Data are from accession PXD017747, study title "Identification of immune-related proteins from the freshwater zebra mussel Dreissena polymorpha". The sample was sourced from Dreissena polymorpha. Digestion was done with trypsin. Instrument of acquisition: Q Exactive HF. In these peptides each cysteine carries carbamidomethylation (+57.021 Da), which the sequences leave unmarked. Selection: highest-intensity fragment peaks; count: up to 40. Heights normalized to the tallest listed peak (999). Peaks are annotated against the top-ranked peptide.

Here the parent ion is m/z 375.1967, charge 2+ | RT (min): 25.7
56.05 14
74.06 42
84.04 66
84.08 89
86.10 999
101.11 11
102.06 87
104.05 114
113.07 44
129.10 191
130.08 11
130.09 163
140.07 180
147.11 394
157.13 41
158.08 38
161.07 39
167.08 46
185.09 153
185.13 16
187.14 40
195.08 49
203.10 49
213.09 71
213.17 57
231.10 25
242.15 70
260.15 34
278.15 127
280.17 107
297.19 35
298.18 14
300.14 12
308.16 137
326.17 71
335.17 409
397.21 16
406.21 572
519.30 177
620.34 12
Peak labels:
86.10	L/I immonium
406.21	y4
335.17	y3
147.11	y1
129.10	y1-H2O
519.30	y5
130.09	y1-NH3
278.15	y2
104.05	M immonium
84.08	K-NH3 immonium
102.06	a1
213.09	b2-H2O
326.17	b3-H2O
242.15	int(LAG)
84.04	E-H2O immonium
203.10	a2
74.06	T immonium
157.13	int(LA-CO)
231.10	b2
185.13	int(LA)
397.21	b4-H2O
620.34	y6
101.11	K immonium
Assignment: ETLAGMK (prob. 99%)
Mods: none
Chemical formula: C31H56N8O11S
Calculated mass: 748.3789 Da
Error: -0.1 ppm
Bond coverage: 6 of 6
Protein match: Uncharacterized protein (DPMN_026951, A0A9D4LUD5)
Organism: Dreissena polymorpha